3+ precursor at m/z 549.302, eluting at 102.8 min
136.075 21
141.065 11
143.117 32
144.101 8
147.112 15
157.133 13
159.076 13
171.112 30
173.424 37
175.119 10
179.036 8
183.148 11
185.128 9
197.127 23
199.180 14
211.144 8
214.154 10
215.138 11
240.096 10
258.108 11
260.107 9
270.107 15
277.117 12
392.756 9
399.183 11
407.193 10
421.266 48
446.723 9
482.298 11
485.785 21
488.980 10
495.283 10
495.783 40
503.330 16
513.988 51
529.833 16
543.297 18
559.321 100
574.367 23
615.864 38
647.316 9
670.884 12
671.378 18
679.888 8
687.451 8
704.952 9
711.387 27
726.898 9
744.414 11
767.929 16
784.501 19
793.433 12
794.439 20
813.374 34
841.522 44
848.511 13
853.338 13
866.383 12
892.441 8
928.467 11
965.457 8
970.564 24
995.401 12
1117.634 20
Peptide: GTEQIFEGPLASLKR - 99%
Elemental formula: C73H120N20O23
Matched intensity: 49%
Cleavages seen: 11 of 14
From protein: Translation initiation factor IF-2 (infB, A0ABV1D8T9)
Protein positions: 979-993
Labelled peaks:
b(2)-H2O 141.065
internal LA-CO 157.133
b(2) 159.076
y(1) 175.119
internal PL-CO 183.148
internal LA 185.128
internal PL 211.144
internal EQ-H2O 240.096
internal EQ 258.108
b(3)-H2O 270.107
internal FE 277.117
y(7)^2 392.756
y(8)^2 421.266
internal PLASL 482.298
y(9)^2 485.785
y(4) 503.330
prec-H2O^3 543.297
y(10)^2 559.321
y(5) 574.367
y(11)^2 615.864
y(12)-H2O^2 670.884
y(12)-NH3^2 671.378
y(12)^2 679.888
y(6) 687.451
y(13)^2 744.414
y(7) 784.501
y(8) 841.522
y(9) 970.564
y(10) 1117.634

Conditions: The sample: material: cell lysate; treatment: vehicle (DMSO); time: 4 h. The protein sample was treated with trypsin for digestion. Instrument of acquisition: Orbitrap Fusion.